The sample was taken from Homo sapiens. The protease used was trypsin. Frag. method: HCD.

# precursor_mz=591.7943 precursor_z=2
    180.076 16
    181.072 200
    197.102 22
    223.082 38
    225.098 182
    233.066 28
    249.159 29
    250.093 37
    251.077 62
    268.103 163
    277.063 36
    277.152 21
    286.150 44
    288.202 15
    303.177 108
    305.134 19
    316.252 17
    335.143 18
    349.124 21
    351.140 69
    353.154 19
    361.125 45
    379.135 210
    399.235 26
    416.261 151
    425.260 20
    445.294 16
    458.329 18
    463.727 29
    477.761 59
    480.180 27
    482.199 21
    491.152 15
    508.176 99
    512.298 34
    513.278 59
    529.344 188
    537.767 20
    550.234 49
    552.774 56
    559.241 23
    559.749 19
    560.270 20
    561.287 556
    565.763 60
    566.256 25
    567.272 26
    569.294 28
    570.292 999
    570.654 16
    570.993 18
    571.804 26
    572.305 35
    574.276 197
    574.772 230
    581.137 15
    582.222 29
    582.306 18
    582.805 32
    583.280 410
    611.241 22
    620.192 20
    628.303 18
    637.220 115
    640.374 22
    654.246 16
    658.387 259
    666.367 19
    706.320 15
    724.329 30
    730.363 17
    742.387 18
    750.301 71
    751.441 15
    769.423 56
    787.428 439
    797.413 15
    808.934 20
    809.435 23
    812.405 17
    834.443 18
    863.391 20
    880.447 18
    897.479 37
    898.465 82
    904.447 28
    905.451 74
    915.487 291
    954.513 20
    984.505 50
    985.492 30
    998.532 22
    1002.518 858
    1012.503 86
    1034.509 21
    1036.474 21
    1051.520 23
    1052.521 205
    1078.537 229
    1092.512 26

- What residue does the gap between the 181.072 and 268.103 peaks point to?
  Observed 87.031, residue mass 87.032, matched to serine (S).

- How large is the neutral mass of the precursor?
  Mass (neutral) 1181.574 Da, computed as (m/z − 1.00728) × 2.

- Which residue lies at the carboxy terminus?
  Arginine (R).

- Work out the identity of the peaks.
  b1 = 181.072 | b2-H2O = 250.093 | b2 = 268.103 | y2-NH3 = 286.150 | y2 = 303.177 | b3-NH3 = 379.135 | y3-NH3 = 399.235 | y3 = 416.261 | b4-NH3 = 508.176 | y4 = 529.344 | p-NH3++ = 583.280 | b5-NH3 = 637.220 | y5-H2O = 640.374 | b5 = 654.246 | y5 = 658.387 | b6-NH3 = 750.301 | y6-H2O = 769.423 | y6 = 787.428 | b7-NH3 = 863.391 | y7-H2O = 897.479 | y7-NH3 = 898.465 | y7 = 915.487 | y8-H2O = 984.505 | y8-NH3 = 985.492 | y8 = 1002.518

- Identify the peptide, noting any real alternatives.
  1. (+43.01)-HSQEELLQR | 99%

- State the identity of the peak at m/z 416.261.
  m/z 416.261 is y3: the last 3 residues (LQR), charge 1+.

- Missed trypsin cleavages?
  Zero missed sites.

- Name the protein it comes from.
  Enhancer of mRNA-decapping protein 4 (EDC4, Q6P2E9), residues 966 to 974.

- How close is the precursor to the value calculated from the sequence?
  A theoretical m/z of 591.7967 puts the error at -4.1 ppm.